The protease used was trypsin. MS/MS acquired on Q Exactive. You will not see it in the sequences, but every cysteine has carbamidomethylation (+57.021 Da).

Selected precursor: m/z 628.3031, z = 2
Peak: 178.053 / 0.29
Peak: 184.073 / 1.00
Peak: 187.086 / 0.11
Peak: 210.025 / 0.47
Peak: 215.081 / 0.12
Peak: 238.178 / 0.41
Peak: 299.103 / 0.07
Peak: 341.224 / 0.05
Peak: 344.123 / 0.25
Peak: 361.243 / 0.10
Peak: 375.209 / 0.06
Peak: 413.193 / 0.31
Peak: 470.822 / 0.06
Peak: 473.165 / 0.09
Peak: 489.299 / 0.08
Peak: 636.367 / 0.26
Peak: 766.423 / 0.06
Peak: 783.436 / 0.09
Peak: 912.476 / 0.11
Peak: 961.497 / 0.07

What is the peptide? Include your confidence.
(+27.99)-WEEFFQTLK
Probability: 90%

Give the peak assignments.
y3 +TLK = 361.243 | y4 +Q = 489.299 | y5 +F = 636.367 | y6 +F = 783.436 | y7 +E = 912.476 | b1 +(+27.99)-W = 215.081 | b2 +E = 344.123 | b3 +E = 473.165 | a1 = 187.086